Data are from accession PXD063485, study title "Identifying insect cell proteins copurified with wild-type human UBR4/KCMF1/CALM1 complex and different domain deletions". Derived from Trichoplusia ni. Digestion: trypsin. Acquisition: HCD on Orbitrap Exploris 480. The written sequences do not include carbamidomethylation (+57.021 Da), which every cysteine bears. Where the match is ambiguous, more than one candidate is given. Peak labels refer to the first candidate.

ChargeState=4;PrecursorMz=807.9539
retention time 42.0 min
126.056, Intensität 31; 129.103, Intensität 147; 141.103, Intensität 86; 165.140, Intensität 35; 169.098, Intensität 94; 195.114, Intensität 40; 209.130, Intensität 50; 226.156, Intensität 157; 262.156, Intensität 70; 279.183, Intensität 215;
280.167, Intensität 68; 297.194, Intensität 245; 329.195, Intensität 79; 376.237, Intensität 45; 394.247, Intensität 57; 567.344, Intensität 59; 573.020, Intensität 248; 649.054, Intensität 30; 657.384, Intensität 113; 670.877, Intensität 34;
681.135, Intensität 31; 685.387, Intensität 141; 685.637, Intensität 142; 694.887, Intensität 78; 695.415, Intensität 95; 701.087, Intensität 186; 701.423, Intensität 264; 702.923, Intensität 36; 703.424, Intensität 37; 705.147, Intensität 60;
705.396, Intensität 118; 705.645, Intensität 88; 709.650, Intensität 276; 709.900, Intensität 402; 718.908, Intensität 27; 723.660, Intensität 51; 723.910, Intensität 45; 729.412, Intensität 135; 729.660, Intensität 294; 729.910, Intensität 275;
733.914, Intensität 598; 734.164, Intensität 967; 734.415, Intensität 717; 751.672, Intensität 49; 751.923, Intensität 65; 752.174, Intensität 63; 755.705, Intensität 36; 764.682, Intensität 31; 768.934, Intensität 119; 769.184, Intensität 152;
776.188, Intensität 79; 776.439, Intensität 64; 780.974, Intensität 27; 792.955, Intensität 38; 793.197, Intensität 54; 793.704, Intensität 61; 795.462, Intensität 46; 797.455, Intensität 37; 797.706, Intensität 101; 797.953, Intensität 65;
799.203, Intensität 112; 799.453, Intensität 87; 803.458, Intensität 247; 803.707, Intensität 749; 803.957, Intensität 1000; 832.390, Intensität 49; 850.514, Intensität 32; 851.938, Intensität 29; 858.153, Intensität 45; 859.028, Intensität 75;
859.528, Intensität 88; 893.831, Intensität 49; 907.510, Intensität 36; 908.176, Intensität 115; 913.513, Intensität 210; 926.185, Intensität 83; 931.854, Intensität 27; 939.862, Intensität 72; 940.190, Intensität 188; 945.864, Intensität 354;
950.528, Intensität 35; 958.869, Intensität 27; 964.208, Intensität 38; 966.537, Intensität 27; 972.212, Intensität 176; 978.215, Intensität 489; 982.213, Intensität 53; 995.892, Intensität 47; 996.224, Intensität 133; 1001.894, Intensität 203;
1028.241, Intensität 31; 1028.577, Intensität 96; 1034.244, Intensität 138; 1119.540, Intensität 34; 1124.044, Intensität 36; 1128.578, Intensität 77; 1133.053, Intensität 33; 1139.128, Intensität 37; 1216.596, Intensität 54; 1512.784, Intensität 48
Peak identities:
| m/z | ion |
|---|---|
| 657.38 | y(6) |
| 329.20 | y(6)++ |
| 702.92 | y(13)++ |
| 780.97 | y(14)++ |
| 859.03 | y(15)++ |
| 573.02 | y(15)+++ |
| 701.09 | y(19)+++ |
| 795.46 | y(22)+++ |
| 913.51 | y(25)+++ |
| 945.86 | y(26)+++ |
| 978.22 | y(27)+++ |
| 733.91 | y(27)++++ |
| 1001.89 | y(28)+++ |
| 751.67 | y(28)++++ |
| 1034.24 | y(29)+++ |
| 226.16 | b(2) |
| 297.19 | b(3) |
| 394.25 | b(4) |
| 1128.58 | b(11) |
| 1512.78 | b(15) |
| 858.15 | b(24)+++ |
| 850.51 | y(15)-NH3++ |
| 209.13 | b(2)-NH3 |
| 279.18 | b(3)-H2O |
| 280.17 | b(3)-NH3 |
| 376.24 | b(4)-H2O |
| 803.46 | parent-H2O++++ |
| 803.71 | parent-NH3++++ |
| 701.42 | y(19)+++ M+1 |
| 703.42 | y(13)++ M+1 |
| 734.16 | y(27)++++ M+1 |
| 734.42 | y(27)++++ M+2 |
| 751.92 | y(28)++++ M+1 |
| 752.17 | y(28)++++ M+2 |
| 803.96 | parent-NH3++++ M+1 |
| 859.53 | y(15)++ M+1 |
Top candidate: KPAPPPQEAPDVVADRRPPVILLDSAARPR (prob. 0.90)
PTMs: none; Calculated monoisotopic mass: 3227.7891 Da; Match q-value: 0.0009; Measured neutral mass: 3227.786 Da; Stretches of unproven order: P6-E8, A9-D11, V12-D15, P18-D24, S25-R30